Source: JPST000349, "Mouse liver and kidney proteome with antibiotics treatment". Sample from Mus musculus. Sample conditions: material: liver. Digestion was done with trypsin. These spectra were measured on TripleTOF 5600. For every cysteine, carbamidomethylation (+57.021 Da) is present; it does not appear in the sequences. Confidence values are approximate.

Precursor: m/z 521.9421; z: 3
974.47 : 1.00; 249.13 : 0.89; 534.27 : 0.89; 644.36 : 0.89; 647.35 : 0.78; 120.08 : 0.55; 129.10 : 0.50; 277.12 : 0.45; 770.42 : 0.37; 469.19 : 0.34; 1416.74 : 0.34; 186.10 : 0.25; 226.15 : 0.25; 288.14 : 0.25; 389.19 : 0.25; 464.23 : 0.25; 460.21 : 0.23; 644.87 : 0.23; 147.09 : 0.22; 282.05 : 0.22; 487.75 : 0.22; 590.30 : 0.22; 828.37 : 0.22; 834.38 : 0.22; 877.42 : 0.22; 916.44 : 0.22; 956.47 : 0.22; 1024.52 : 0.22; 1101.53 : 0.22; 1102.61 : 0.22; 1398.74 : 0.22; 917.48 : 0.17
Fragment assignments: 120.08 imm F, 226.15 int. KP, 249.13 a2, 277.12 b2, 460.21 y4-NH3, 487.75 y9(2+), 534.27 y5, 644.36 y12(2+), 647.35 y6, 877.42 y8, 917.48 b8, 956.47 y9-H2O, 974.47 y9, 1102.61 y10, 1398.74 y13-H2O, 1416.74 y13
Peptide call: FEGKKPETLGSNTR (prob. 99%)
Chemical formula: C67H110N20O23
Mass error: -0.5 ppm
Backbone bonds with an ion: 7 of 13
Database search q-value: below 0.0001
Species: Mus musculus